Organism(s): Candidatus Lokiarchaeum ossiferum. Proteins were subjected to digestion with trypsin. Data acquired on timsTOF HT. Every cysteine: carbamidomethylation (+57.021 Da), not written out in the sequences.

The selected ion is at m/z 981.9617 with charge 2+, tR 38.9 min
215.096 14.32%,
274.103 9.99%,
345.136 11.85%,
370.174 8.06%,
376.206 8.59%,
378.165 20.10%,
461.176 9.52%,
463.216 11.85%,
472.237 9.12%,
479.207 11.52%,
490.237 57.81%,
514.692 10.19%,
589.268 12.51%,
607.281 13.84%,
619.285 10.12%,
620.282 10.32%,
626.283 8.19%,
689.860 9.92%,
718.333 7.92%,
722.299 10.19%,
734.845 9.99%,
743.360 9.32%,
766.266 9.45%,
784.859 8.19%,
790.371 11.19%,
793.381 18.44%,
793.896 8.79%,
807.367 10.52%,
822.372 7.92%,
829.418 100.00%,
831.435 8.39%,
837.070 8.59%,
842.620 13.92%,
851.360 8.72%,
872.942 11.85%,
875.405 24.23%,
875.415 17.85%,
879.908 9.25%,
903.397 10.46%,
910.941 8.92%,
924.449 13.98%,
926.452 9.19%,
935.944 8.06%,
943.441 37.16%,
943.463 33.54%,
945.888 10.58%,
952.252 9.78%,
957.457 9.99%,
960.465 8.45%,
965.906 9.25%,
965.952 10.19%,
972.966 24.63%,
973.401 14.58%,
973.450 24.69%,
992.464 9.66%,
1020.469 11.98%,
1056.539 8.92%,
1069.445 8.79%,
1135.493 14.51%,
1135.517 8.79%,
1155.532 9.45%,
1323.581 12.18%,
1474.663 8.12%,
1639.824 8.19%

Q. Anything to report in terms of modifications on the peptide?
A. No, none to report.

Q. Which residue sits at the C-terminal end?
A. That is arginine (R).

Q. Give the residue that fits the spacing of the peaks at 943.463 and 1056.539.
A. Observed difference: 113.076. Matching residue: leucine or isoleucine (L/I). Residue mass: 113.084.

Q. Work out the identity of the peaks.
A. 490.237: y4 | 619.285: y5 +E | 829.418: y7 +PL | 943.463: y8 +N | 472.237: y8^2 | 1056.539: y9 +I | 793.381: y14^2 | 924.449: y16^2 +VY | 378.165: b3 +DVY | 479.207: b4 +T | 607.281: b5 +Q | 722.299: b6 +D | 1020.469: b9 +QGI | 784.859: y14-NH3^2 | 589.268: b5-H2O | 992.464: a9 | 972.966: prec-H2O^2 | 973.450: prec-NH3^2

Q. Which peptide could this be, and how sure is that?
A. {"DVYTQDQGINPLENSNR": "confident, 99%"}

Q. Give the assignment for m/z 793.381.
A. m/z 793.381, ion y14^2, the last 14 residues (TQDQGINPLENSNR), charge 2+.

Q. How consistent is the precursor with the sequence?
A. The theoretical value, m/z 981.9612, yields a relative error of +0.5 ppm.